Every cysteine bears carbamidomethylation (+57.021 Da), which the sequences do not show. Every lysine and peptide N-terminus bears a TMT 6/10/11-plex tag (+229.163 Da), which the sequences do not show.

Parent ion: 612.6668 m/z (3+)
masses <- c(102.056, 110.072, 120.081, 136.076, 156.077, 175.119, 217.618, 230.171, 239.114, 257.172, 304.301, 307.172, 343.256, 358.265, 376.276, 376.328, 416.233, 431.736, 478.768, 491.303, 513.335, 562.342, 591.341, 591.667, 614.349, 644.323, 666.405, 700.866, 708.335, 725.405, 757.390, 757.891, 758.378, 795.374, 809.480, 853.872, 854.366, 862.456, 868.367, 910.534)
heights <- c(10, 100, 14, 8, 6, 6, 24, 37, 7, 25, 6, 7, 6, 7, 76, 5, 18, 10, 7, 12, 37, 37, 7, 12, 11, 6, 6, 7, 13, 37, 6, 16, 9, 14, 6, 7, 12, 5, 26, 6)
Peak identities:
376.28,y_1
491.30,y_2
562.34,y_3
725.41,y_4
862.46,y_5
431.74,y_5^2
307.17,b_3^2
358.27,y_1-H2O
910.53,b_6-CH4SO
478.77,b_6-H2O^2
239.11,int. TH
110.07,immonium H
120.08,immonium F
136.08,immonium Y
230.17,whole tag
Proposed peptide: M(ox)VHFLTHYADK - 0.99
Monoisotopic mass: 1834.9806 Da | Share of listed intensity explained: 55% | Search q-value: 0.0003 | Taxon: Rattus norvegicus | Measured neutral mass: 1834.979 Da

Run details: The biological material was derived from Rattus norvegicus. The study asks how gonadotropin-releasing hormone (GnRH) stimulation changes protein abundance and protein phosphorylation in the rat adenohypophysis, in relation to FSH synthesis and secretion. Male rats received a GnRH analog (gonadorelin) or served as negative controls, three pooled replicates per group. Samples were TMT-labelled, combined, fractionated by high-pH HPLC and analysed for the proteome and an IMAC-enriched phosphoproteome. Proteins were subjected to digestion with trypsin. Run on Q Exactive HF, fragmented with HCD.